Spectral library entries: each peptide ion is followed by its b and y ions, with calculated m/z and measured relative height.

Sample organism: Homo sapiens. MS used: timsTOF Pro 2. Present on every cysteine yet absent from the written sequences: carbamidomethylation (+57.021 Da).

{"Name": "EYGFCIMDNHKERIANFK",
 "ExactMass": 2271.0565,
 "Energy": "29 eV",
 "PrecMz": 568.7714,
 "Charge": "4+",
 "mz": [479.261,503.296,628.847,686.360,751.880,808.422,877.489,888.438,990.483],
 "intensity": [52.7,78.7,76.9,83.4,100.0,47.3,46.1,52.7,32.0],
 "assignment": ["y(4)","y(8)^2","y(10)^2","y(11)^2","y(12)^2","y(13)^2","y(7)","y(14)^2","y(16)^2"]}

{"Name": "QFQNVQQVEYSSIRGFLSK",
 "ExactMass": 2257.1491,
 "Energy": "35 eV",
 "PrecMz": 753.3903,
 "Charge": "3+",
 "mz": [579.319,693.375,757.404,821.433,882.937,907.536,927.989,992.018,994.568,1286.674,1385.742],
 "intensity": [58.3,90.4,22.6,63.5,87.8,100.0,48.7,87.0,57.4,72.2,31.3],
 "assignment": ["y(10)^2","y(12)^2","y(13)^2","y(14)^2","b(15)^2","y(8)","y(16)^2","y(17)^2","y(9)","y(11)","y(12)"]}

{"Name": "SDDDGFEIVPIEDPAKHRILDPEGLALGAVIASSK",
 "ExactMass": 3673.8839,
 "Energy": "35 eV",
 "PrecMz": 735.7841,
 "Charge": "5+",
 "mz": [203.066,318.093,392.214,423.258,433.120,490.142,505.298,604.366,637.210,675.404,732.425,766.253,845.509,879.337,916.546,978.405,1182.079,1230.606,1244.182,1295.127,1323.638,1415.698,1677.865],
 "intensity": [50.0,27.9,62.1,25.1,15.1,34.3,37.0,27.9,28.5,50.6,100.0,62.4,57.6,24.5,26.0,22.1,38.5,29.7,20.3,22.7,33.3,11.5,8.8],
 "assignment": ["b(2)","b(3)","y(4)","y(9)^2","b(4)","b(5)","y(5)","y(6)","b(6)","y(7)","y(8)","b(7)","y(9)","b(8)","y(10)","b(9)","b(21)^2","b(22)^2","y(24)^2","b(23)^2","b(24)^2","b(26)^2","b(32)^2"]}

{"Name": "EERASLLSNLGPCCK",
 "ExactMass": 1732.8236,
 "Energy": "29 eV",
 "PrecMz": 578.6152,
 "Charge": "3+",
 "mz": [307.143,367.670,467.174,564.227,573.263,621.248,660.326,686.347,734.332,799.431,848.375,886.463,1000.506,1113.590],
 "intensity": [95.8,100.0,62.3,65.0,61.5,86.7,35.0,67.1,38.5,41.3,21.0,75.5,65.0,39.2],
 "assignment": ["y(2)","y(6)^2","y(3)","y(4)","b(5)","y(5)","y(12)^2","b(6)","y(6)","b(7)","y(7)","b(8)","b(9)","b(10)"]}

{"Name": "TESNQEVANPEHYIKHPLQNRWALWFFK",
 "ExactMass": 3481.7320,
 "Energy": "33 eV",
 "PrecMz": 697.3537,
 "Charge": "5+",
 "mz": [231.098,294.181,432.173,441.250,627.329,634.340,689.274,698.370,754.912,788.342,803.438,811.450,859.379,870.913,871.968,936.015,992.557,1074.089,1153.630,1207.139,1255.666,1605.869],
 "intensity": [58.6,31.9,47.1,42.4,88.6,59.5,44.8,54.3,8.6,31.9,100.0,19.0,26.2,34.8,30.0,9.5,41.9,43.3,44.8,32.4,21.9,20.0],
 "assignment": ["b(2)","y(2)","b(4)","y(3)","y(4)","y(9)^2","b(6)","y(10)^2","y(11)^2","b(7)","y(12)^2","y(6)","b(8)","b(15)^2","y(13)^2","y(14)^2","y(15)^2","y(16)^2","y(8)","y(18)^2","y(19)^2","y(12)"]}

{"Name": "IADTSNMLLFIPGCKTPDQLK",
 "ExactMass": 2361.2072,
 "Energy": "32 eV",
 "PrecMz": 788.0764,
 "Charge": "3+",
 "mz": [300.155,388.255,401.203,488.235,572.295,602.278,628.837,701.383,702.371,733.319,758.913,815.455,846.403,880.976,937.997,959.487,981.513,989.508,1032.037,1046.530,1089.550,1106.555,1108.558,1125.069,1143.583,1219.639,1403.735],
 "intensity": [31.7,43.5,100.0,54.5,61.8,21.1,37.0,30.1,49.2,45.5,37.8,61.8,69.9,9.4,34.5,44.3,31.7,29.3,47.6,34.5,82.9,27.2,29.3,52.8,52.1,43.1,25.6],
 "assignment": ["b(3)","y(3)","b(4)","b(5)","y(10)^2","b(6)","y(11)^2","y(6)","y(12)^2","b(7)","y(13)^2","y(14)^2","b(8)","y(15)^2","y(16)^2","b(9)","y(17)^2","y(8)","y(18)^2","y(9)","y(19)^2","b(10)","b(20)^2","y(20)^2","y(10)","b(11)","y(12)"]}

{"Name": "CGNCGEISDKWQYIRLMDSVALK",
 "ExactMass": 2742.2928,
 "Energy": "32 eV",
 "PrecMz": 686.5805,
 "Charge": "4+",
 "mz": [260.197,332.102,517.334,549.154,573.339,632.361,654.871,678.197,718.290,718.900,791.281,811.940,876.486,933.501,977.017,1126.591,1157.506,1207.040],
 "intensity": [100.0,54.2,52.2,81.9,35.5,39.4,47.1,41.9,56.2,78.7,31.0,32.9,85.8,58.7,70.9,52.2,50.3,49.7],
 "assignment": ["y(2)","b(3)","y(5)","b(5)","y(10)^2","y(6)","y(11)^2","b(6)","b(12)^2","y(12)^2","b(7)","y(13)^2","y(8)","y(15)^2","y(16)^2","y(19)^2","b(19)^2","b(20)^2"]}

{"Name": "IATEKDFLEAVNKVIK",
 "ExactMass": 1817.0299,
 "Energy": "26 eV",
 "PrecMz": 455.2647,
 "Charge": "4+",
 "mz": [658.341,771.509,900.551,1047.536,1275.731],
 "intensity": [100.0,85.0,83.9,63.4,10.8],
 "assignment": ["b(6)","y(7)","y(8)","b(9)","y(11)"]}

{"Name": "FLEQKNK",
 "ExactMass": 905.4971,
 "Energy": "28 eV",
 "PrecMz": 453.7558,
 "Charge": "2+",
 "mz": [261.156,261.160,390.202,517.309,518.261,646.352,646.356,759.436,760.399],
 "intensity": [8.7,8.7,4.2,9.7,19.3,100.0,31.9,42.8,6.4],
 "assignment": ["y(2)","b(2)","b(3)","y(4)","b(4)","y(5)","b(5)","y(6)","b(6)"]}

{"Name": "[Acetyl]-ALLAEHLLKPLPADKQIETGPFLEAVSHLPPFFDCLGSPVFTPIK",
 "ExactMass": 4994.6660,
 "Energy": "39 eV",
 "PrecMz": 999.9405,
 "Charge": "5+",
 "mz": [357.250,401.247,411.260,444.763,458.297,605.366,609.831,621.384,667.345,704.434,705.429,740.879,790.446,801.487,814.413,826.990,888.519,903.530,911.466,945.540,947.562,1012.083,1031.625,1058.625,1091.118,1165.106,1213.178,1218.655,1333.682],
 "intensity": [61.9,86.9,72.7,71.6,64.8,27.8,56.8,83.0,36.9,36.9,10.8,25.0,69.3,99.4,38.6,5.1,37.5,35.2,40.9,100.0,6.2,74.4,38.1,19.9,64.8,51.1,50.0,32.4,28.4],
 "assignment": ["y(3)","y(7)^2","b(4)","y(8)^2","y(4)","y(5)","y(11)^2","b(11)^2","y(12)^2","y(6)","b(13)^2","y(13)^2","b(7)","y(7)","y(14)^2","b(15)^2","y(8)","b(8)","y(16)^2","y(9)","b(17)^2","b(18)^2","b(9)","y(10)","b(20)^2","y(21)^2","b(22)^2","y(11)","y(12)"]}

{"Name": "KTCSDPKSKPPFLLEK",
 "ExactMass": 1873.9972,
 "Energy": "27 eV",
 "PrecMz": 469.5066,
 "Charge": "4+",
 "mz": [389.239,422.252,592.240,593.863,649.392,743.419,746.445,817.387,843.497,1058.625],
 "intensity": [73.8,82.3,100.0,92.9,71.6,63.8,53.9,6.4,58.9,24.1],
 "assignment": ["y(3)","y(7)^2","b(5)","y(10)^2","y(5)","y(13)^2","y(6)","b(7)","y(7)","y(9)"]}

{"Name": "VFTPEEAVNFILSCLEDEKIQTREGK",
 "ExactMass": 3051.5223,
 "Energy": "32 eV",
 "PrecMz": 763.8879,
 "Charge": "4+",
 "mz": [348.192,602.320,666.841,718.384,723.383,774.367,803.399,846.915,873.435,903.457,959.999,987.478,1033.533,1090.554,1134.547,1140.089,1175.607,1203.633,1304.650,1332.675,1360.684,1447.747],
 "intensity": [32.3,59.9,67.3,44.2,38.7,53.9,54.8,42.4,42.4,100.0,29.5,28.1,56.7,73.3,27.7,19.4,9.2,18.0,22.1,32.7,32.3,50.2],
 "assignment": ["b(3)","y(10)^2","y(11)^2","y(6)","y(12)^2","b(7)","y(13)^2","y(14)^2","b(8)","y(15)^2","y(16)^2","b(9)","y(17)^2","y(18)^2","b(10)","y(19)^2","y(20)^2","y(10)","y(22)^2","y(11)","b(23)^2","b(13)"]}

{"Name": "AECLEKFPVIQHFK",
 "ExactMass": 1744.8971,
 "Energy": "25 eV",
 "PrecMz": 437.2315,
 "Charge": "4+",
 "mz": [294.181,361.118,431.240,434.756,508.290,559.299,636.859,658.339,672.383,771.451,868.504],
 "intensity": [56.2,57.4,51.6,83.9,83.9,100.0,60.6,32.9,50.3,21.3,45.8],
 "assignment": ["y(2)","b(3)","y(3)","y(7)^2","y(8)^2","y(4)","y(10)^2","b(11)^2","y(5)","y(6)","y(7)"]}

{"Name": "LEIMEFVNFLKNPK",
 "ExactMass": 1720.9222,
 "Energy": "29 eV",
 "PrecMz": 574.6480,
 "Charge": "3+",
 "mz": [243.134,244.166,356.218,358.208,480.287,486.303,553.821,599.388,616.301,618.343,683.863,740.405,746.456,804.926,860.499,959.567,1106.636,1235.678,1236.633],
 "intensity": [57.3,25.3,48.4,34.7,65.7,39.4,54.0,41.8,52.1,94.4,100.0,96.7,36.2,44.1,29.6,44.1,23.5,17.4,46.0],
 "assignment": ["b(2)","y(2)","b(3)","y(3)","y(8)^2","y(4)","y(9)^2","y(5)","b(5)","y(10)^2","y(11)^2","y(12)^2","y(6)","y(13)^2","y(7)","y(8)","y(9)","y(10)","b(10)"]}